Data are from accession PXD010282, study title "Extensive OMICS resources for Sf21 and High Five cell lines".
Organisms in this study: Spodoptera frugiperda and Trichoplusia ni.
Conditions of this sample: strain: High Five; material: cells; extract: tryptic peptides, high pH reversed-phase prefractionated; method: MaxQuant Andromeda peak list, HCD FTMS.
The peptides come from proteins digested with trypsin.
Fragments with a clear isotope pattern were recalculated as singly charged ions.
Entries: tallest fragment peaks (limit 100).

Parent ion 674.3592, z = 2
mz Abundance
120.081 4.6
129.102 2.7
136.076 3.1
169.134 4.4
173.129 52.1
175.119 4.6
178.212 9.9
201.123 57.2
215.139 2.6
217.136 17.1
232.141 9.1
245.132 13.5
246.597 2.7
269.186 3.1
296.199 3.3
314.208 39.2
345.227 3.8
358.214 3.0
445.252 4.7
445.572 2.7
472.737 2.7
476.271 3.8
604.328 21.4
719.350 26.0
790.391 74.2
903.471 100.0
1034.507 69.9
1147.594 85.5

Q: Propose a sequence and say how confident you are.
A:
#1 TVLMLADQMLGR (confident, 99%)

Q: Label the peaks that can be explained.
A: 173.129 is a2; 175.119 is y1; 201.123 is b2; 217.136 is internal-LM-CO; 232.141 is y2; 245.132 is internal-LM; 296.199 is b3-H2O; 314.208 is b3; 345.227 is y3; 358.214 is internal-LML; 445.252 is b4; 476.271 is y4; 604.328 is y5; 719.350 is y6; 790.391 is y7; 903.471 is y8; 1034.507 is y9; 1147.594 is y10

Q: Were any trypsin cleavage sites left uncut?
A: Count: 0.